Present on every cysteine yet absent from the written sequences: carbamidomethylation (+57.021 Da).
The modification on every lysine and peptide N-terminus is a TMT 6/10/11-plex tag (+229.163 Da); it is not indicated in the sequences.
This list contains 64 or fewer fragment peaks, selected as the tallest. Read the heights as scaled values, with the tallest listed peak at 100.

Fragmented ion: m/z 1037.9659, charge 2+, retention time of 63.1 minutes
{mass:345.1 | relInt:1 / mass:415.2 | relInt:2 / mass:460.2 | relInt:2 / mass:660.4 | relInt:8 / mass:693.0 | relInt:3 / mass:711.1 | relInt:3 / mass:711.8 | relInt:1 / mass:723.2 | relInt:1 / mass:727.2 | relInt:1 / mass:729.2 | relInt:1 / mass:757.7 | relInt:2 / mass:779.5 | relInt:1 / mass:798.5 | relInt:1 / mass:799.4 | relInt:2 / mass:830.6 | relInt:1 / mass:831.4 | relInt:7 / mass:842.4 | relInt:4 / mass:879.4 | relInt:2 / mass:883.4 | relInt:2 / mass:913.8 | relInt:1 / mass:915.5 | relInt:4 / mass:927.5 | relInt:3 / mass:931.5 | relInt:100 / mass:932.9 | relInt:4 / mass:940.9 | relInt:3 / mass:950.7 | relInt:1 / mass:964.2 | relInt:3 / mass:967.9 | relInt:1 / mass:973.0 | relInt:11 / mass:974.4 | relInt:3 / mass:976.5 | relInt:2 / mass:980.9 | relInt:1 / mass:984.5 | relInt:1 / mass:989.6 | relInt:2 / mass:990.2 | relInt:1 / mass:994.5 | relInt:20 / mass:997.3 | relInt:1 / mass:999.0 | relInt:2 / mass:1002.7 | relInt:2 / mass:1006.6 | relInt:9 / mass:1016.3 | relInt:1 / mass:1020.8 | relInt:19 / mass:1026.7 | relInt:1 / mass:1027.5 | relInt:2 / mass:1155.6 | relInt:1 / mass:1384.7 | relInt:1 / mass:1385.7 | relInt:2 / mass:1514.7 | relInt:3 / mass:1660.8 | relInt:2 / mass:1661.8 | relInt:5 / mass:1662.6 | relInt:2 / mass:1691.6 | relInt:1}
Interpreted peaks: y4+ = 415.2, b10++ = 693.0, b6+ = 927.5, b8+ = 1155.6, b12+ = 1660.8
Top hit: SHCIAEVENDEM[Oxidation]PADL (prob. 90%)
Formula: C82[13C]4H136N21[15N]O33S2
Precursor mass error: -0.7 ppm
Matched intensity: 4%
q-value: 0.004
Protein's organism: Homo sapiens
Neutral mass: 2073.917 Da
Order taken from the database: S1-E6, V7-E8, N9-D10, E11-M12, P13-L16

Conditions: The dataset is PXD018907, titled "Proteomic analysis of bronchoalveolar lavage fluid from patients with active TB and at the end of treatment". The biological material was derived from Homo sapiens. Experimental condition: material: bronchoalveolar lavage fluid supernatant; mixed groups: active TB pretreatment and end of treatment in one TMT set; extract: albumin and IgG depleted, C18 StageTip fractionated peptides; fraction: fraction 1. The proteins underwent trypsin digestion. Setup: Orbitrap Fusion Lumos, CID. Fragment masses are of low resolution, good to about 0.5 m/z.